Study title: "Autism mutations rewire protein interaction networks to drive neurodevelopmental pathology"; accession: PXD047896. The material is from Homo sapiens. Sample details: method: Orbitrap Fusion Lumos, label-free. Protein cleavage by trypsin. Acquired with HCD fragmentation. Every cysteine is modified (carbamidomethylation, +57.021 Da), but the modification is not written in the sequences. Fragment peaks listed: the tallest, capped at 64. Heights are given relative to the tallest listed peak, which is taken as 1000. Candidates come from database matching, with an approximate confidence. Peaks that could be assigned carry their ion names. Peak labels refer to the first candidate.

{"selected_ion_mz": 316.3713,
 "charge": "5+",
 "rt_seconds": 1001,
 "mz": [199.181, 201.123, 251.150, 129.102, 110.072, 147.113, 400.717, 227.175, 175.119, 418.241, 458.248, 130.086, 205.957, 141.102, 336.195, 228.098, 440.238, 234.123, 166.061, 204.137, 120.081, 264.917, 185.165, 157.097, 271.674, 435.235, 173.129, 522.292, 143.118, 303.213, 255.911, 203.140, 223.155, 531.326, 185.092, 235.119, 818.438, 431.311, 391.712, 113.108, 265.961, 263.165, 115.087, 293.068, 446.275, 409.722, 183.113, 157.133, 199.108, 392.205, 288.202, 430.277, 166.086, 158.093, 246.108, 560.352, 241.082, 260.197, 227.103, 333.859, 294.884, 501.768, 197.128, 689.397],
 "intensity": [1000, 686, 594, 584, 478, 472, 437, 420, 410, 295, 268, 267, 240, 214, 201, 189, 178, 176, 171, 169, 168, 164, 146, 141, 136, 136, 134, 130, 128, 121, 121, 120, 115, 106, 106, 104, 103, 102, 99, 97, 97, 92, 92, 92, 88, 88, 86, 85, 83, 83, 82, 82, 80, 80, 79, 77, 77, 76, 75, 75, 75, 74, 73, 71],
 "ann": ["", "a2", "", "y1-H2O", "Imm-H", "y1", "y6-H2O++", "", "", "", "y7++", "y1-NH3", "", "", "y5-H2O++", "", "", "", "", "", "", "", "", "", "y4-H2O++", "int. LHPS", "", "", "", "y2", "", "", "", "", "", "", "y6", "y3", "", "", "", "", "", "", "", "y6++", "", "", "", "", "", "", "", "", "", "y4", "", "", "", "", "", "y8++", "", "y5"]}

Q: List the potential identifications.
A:
- DLLHPSPEEEKRK (almost certain, 99%)